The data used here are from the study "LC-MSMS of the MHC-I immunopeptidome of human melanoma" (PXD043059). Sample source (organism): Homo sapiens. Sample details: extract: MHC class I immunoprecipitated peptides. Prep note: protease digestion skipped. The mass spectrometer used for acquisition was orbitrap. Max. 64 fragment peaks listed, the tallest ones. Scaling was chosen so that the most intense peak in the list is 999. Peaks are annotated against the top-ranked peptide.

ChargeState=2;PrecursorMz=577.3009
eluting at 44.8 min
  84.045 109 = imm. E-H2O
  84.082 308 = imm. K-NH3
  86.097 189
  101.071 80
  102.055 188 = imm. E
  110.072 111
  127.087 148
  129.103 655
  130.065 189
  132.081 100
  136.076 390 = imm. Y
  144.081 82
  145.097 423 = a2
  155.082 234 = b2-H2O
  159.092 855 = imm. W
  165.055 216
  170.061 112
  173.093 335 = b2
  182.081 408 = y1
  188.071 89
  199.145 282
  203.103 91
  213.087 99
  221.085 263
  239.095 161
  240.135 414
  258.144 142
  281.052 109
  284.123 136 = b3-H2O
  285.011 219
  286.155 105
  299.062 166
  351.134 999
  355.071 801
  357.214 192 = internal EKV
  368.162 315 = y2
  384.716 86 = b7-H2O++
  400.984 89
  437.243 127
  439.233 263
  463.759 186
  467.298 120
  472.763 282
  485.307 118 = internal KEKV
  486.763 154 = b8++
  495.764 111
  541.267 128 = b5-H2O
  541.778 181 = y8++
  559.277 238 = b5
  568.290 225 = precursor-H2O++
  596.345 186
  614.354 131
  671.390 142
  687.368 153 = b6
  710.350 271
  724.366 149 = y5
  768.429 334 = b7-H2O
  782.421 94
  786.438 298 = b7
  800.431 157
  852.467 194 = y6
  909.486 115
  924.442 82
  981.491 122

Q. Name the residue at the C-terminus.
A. Tyrosine (Y).

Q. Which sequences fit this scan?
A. ATEKEKVWY
ID confidence: secure, 99%
Other possibilities: n/a

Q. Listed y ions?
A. y1, y2, y5, y6 and y8.

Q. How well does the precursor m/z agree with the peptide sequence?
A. By calculation the m/z is 577.2980, which means an error of +5.0 ppm.

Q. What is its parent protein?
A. ATP-dependent RNA helicase DDX1 (DDX1, Q92499), residues 620 to 628.

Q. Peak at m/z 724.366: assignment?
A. m/z 724.366 represents y5, namely the last 5 residues (EKVWY), charge 1+.